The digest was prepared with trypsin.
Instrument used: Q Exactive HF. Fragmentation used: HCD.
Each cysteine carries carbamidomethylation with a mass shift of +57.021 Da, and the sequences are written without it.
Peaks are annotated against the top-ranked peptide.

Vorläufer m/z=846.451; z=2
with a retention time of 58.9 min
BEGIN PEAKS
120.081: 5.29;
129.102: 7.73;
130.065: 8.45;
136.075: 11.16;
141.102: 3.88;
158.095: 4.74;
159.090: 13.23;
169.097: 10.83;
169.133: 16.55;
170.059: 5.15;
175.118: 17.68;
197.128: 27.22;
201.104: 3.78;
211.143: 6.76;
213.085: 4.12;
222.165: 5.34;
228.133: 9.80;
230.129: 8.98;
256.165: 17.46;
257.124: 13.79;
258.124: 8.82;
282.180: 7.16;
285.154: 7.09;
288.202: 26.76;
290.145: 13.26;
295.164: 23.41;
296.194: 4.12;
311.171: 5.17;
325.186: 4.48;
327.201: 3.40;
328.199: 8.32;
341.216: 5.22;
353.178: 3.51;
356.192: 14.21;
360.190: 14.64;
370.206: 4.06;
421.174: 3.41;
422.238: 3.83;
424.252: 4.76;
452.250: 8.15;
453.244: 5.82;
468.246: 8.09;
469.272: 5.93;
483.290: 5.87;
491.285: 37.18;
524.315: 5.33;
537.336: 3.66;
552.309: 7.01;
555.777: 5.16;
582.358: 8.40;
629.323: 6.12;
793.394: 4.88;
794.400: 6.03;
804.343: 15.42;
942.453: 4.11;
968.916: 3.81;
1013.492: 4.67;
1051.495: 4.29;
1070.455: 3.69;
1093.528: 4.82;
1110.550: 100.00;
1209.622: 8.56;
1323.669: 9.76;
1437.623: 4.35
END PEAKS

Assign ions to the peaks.
175.118	y1
288.202	y2
629.323	y5
942.453	y8
1013.492	y9
1110.550	y10
555.777	y10++
1209.622	y11
1323.669	y12
256.165	b3
483.290	b5
582.358	b6
1093.528	y10-NH3
311.171	internal-NVP
327.201	internal-LNV
341.216	internal-ILN
424.252	internal-LNVP

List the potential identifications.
{"AAILNVPAAQNPEDLR": "near certain"}

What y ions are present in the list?
y1, y2, y5, y8, y9, y10, y11 and y12.

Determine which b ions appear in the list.
b3, b5 and b6.

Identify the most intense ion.
You are looking at y10 at m/z 1110.550, which corresponds to the last 10 residues (PAAQNPEDLR), charge 1+.